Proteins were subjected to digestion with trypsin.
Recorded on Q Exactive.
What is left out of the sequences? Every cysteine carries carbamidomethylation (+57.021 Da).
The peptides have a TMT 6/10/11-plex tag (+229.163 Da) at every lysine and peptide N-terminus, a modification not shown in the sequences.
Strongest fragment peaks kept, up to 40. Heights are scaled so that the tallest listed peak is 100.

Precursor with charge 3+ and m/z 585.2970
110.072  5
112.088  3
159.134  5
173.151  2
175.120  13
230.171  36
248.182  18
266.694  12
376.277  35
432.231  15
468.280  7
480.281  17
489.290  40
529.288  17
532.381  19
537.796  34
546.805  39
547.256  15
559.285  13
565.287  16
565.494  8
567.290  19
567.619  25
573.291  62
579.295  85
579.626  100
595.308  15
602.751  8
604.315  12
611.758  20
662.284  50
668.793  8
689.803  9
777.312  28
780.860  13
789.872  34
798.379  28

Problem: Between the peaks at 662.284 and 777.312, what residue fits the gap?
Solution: Delta = 115.028; match: aspartate (D) (residue mass 115.027).

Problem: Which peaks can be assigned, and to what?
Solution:
| m/z | ion |
|---|---|
| 112.088 | R-NH3 immonium |
| 230.171 | tag ion |
| 266.694 | y2++ |
| 376.277 | y1 |
| 432.231 | b2 |
| 480.281 | y6-H2O++ |
| 489.290 | y6++ |
| 532.381 | y2 |
| 537.796 | y7-H2O++ |
| 546.805 | y7++ |
| 547.256 | b3 |
| 579.295 | precursor-H2O+++ |
| 579.626 | precursor-NH3+++ |
| 595.308 | y8-H2O++ |
| 602.751 | b9-H2O++ |
| 604.315 | y8++ |
| 611.758 | b9++ |
| 662.284 | b4 |
| 689.803 | b10++ |
| 777.312 | b5 |

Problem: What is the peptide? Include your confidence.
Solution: SDDDDRSSDRK, 99%

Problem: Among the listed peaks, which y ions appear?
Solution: y1, y2, y6, y7 and y8.

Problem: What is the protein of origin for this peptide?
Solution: Nuclear cap-binding protein subunit 1 (NCBP1, Q09161), residues 674 to 684.